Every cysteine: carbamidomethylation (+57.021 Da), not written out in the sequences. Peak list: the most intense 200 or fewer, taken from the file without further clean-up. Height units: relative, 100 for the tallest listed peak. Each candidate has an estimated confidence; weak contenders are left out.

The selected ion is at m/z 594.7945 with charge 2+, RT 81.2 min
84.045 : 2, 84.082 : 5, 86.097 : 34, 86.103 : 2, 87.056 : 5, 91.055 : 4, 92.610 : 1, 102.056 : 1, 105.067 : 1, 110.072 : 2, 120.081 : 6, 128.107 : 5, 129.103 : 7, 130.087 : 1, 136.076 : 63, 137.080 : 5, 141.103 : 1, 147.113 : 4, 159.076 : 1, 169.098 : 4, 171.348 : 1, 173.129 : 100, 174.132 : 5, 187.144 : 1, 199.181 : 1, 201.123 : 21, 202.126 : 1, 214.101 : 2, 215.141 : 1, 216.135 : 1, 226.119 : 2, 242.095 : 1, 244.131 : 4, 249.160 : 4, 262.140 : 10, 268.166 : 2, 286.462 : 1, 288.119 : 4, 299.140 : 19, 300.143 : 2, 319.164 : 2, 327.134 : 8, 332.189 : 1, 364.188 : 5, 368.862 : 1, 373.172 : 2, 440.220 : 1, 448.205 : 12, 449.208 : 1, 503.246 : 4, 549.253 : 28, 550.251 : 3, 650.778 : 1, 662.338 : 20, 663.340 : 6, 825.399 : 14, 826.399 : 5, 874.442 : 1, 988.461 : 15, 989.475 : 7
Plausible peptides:
  LSYYITEGN[Deamidated]K, 99%
PTMs: deamidation on N9
Elemental formula: C54H81N11O19
Precursor mass error: +2.9 ppm
Explained intensity: 86%
Protein: Cadherin-23 (CDH23, Q9H251)
Position in protein: 1563-1572
Observed mass: 1187.574 Da
Order not fixed by the main ion series: L1-S2
Assigned peaks: 84.045 immonium E-H2O, 84.082 immonium K-NH3, 86.097 immonium L/I, 102.056 immonium E, 129.103 y1-H2O, 130.087 y1-NH3, 136.076 immonium Y, 137.080 immonium Y isotope, 147.113 y1, 173.129 a2, 174.132 a2 isotope, 187.144 int. IT-CO, 201.123 b2, 202.126 b2 isotope, 215.141 int. IT, 244.131 y2-H2O, 262.140 y2, 288.119 int. TEG, 299.140 int. YY-CO, 300.143 int. YY-CO isotope, 319.164 y3, 327.134 int. YY, 364.188 b3, 440.220 int. YYI, 448.205 y4, 449.208 y4 isotope, 549.253 y5, 662.338 y6, 663.340 y6 isotope, 825.399 y7, 826.399 y7 isotope, 988.461 y8

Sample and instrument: Organism of origin: Homo sapiens. Frag. method: HCD.